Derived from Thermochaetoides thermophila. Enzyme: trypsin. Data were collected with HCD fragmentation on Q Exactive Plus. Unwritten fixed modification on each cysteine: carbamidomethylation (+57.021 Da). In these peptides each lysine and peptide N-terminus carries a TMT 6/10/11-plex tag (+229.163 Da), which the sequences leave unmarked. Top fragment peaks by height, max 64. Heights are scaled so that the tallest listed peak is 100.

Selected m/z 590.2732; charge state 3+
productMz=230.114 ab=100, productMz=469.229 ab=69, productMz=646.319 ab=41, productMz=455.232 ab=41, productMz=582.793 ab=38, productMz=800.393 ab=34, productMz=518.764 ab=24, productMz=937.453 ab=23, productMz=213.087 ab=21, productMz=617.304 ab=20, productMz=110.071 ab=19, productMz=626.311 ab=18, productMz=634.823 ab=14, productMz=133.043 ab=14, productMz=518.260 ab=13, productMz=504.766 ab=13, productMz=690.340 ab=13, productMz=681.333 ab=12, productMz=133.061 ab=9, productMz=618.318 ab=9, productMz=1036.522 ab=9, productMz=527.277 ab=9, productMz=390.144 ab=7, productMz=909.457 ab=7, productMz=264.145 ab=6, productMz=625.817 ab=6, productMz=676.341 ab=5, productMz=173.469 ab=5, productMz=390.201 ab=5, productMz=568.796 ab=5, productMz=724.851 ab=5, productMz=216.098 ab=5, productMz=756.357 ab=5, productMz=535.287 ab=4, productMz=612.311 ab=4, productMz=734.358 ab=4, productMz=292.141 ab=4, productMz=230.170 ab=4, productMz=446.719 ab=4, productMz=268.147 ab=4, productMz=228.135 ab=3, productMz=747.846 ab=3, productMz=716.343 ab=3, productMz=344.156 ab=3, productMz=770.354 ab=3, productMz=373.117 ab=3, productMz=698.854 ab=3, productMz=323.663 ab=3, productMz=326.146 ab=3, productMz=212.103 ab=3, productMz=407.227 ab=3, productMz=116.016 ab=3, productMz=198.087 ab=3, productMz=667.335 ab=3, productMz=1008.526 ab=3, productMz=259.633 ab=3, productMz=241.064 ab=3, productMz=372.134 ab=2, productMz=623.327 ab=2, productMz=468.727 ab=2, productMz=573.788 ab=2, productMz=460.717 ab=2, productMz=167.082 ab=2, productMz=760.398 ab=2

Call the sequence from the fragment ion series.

The precursor ion at m/z 590.2732 carries charge 3+, so its neutral mass is 1767.798 Da.

y series (read from the C-terminus; start 19.018, water plus a proton):
y1 133.061: +114.043 = N
y2 230.114: +97.053 = P
y3 390.144: +160.030 = C(+57.02)
Going from the last y ion to the whole peptide (MH+): 1378.66 = a stretch that the mass alone does not identify

b-ion series, N-terminus onward, starting at 1.007 (a proton):
b1 390.201: +389.194 = C(+57.02) with the terminal +229.16
b2 518.260: +128.059 = Q
b3 646.319: +128.059 = Q
b5 800.393: +154.074 = possibly G + P
b6 937.453: +137.060 = H
b7 1036.522: +99.069 = V

Given the precursor mass, the b ion at 1036.522 and the y ion at 390.144 break bonds that are 343.15 apart: a stretch that the mass alone does not identify

Partial sequence: CQQ(154.074 Da)HV(343.15 Da)CPN.

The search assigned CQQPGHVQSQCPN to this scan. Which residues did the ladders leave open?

PG weighs 154.074, for the gap of 154.074.
QSQ weighs 343.149, for the gap of 343.15.
Peptide mass: 1767.798 Da (calculated).

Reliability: very strong, 99%
Interpreted peaks:
  133.061 y1 +N
  230.114 y2 +P
  390.144 y3 +C
  390.201 b1 +C
  518.260 b2 +Q
  646.319 b3 +Q
  800.393 b5 +PG
  937.453 b6 +H
  469.229 b6++
  1036.522 b7 +V
  518.764 b7++
  582.793 b8++ +Q
  626.311 b9++ +S
  690.340 b10++ +Q
  770.354 b11++ +C
  212.103 y2-H2O
  213.087 y2-NH3
  372.134 y3-H2O
  373.117 y3-NH3
  460.717 b6-NH3++
  573.788 b8-H2O++
  617.304 b9-H2O++
  681.333 b10-H2O++
  618.318 a3
  909.457 a6
  1008.526 a7
  198.087 int(QS-H2O)
  216.098 int(QS)
  228.135 int(VQ)
  292.141 int(PGH)
  326.146 int(QSQ-H2O)
  344.156 int(QSQ)
  110.071 immonium H
  133.043 immonium C(cam)
  230.170 intact tag